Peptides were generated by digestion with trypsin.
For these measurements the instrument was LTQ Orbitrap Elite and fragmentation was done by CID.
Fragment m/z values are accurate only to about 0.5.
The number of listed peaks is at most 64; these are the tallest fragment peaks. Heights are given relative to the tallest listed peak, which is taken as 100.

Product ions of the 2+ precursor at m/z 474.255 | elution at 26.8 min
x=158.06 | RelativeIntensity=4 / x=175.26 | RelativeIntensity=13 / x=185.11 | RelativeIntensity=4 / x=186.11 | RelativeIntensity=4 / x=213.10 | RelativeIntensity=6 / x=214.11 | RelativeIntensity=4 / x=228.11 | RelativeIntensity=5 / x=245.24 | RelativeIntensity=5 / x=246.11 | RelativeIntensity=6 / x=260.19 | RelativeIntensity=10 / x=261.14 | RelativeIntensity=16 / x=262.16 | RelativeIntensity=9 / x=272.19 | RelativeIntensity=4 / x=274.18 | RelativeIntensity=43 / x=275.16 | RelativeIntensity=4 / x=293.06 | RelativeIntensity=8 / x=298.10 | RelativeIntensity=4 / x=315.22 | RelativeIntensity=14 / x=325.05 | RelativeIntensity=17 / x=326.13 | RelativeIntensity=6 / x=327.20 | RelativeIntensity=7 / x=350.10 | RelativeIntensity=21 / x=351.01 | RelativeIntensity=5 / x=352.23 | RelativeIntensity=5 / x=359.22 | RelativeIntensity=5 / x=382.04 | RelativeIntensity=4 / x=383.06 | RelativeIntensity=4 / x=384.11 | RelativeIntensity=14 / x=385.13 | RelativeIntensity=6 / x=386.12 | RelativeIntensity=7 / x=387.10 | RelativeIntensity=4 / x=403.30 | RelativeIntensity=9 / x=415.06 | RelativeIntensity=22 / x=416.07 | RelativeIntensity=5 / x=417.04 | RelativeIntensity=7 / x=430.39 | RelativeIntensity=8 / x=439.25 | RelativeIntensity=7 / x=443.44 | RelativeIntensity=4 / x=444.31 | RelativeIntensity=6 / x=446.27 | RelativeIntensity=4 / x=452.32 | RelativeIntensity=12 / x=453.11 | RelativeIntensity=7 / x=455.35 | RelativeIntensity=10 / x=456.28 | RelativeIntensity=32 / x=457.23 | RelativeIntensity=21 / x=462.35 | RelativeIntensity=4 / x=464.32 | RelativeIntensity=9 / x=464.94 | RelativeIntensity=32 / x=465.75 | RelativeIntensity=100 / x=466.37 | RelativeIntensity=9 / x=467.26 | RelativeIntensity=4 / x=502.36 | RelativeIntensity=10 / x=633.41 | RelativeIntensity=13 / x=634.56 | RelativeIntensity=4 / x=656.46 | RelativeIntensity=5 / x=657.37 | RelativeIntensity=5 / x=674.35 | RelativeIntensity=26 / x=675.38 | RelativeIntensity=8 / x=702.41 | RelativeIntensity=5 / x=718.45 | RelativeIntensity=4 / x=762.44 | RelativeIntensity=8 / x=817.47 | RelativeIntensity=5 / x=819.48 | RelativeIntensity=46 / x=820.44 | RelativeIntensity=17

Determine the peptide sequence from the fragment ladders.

With a charge of 2+, the precursor at m/z 474.255 amounts to 946.495 Da as a neutral molecule.

y fragments, read from the C-terminus, starting with one water and one proton (19.018):
y1 175.26: +156.24 = R
y2 274.18: +98.92 = V
y3 403.30: +129.12 = E
y4 502.36: +99.06 = V
y5 633.41: +131.05 = M
y6 762.44: +129.03 = E
y7 819.48: +57.04 = G
Interval from the last y ion to the full peptide (MH+): 128.02 = K/Q

Reading from the N-terminal end, the b series starts at a proton (1.007):
b? 315.22: +314.21 = tentatively K/Q + W, order unknown
b? 446.27: +131.05 = M
b? 674.35: +228.08 = tentatively D + L/I, or E + V, or M + P, or N + N, order unknown
Interval from the last b ion to the full peptide (MH+ less H2O): 255.14 = tentatively R + V, order unknown

We match the spectrum to KGEMVEVR, calculated mass 946.491 Da. Caveat: nothing in these steps tells K from Q.

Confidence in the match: secure
Peak labels:
- precursor-18(2+), 465.75
- y7, 819.48
- y2, 274.18
- b6, 674.35
- y7+i, 820.44
- b3, 315.22
- y5, 633.41
- y1, 175.26
- y4, 502.36
- y3, 403.30
- b6+i, 675.38
- y6, 762.44
- b6-18, 656.46
- b3-17, 298.10
- b4, 446.27
- y5+i, 634.56